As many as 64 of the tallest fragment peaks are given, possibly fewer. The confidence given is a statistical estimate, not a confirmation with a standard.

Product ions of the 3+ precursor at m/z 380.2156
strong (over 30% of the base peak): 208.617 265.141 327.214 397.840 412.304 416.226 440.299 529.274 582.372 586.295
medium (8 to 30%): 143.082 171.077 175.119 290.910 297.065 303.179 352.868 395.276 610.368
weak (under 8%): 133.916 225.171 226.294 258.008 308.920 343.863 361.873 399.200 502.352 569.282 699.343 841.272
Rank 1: RIGIP[Oxidation]GP[Oxidation]P[Oxidation]GAR
Match probability: 90%
Modifications: oxidation on P5, oxidation on P7 and oxidation on P8
Formula: C48H83N17O15
Mass error: -0.4 ppm
Protein: Fibrillar collagen NC1 domain-containing protein (A0A913YIW6)
Location: 110-120
Organism: Exaiptasia diaphana
Observed mass: 1137.625 Da
Marked peaks: P[Oxidation]G-28 internal at 143.082 | P[Oxidation]G internal at 171.077 | y(1) at 175.119 | y(4)^2+ at 208.617 | y(5)^2+ at 265.141 | y(3) at 303.179 | b(3) at 327.214 | y(4)-17 at 399.200 | a(4) at 412.304 | y(4) at 416.226 | b(4) at 440.299 | y(5) at 529.274 | a(6) at 582.372 | y(6) at 586.295 | b(6) at 610.368 | y(7) at 699.343

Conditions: Species of origin: Exaiptasia diaphana. Sample details: material: whole anemones; extract: TiO2 phosphopeptide enrichment after high pH fractionation. Peptides were produced with trypsin as the protease. The software merged each recognised isotope cluster into one peak at charge 1.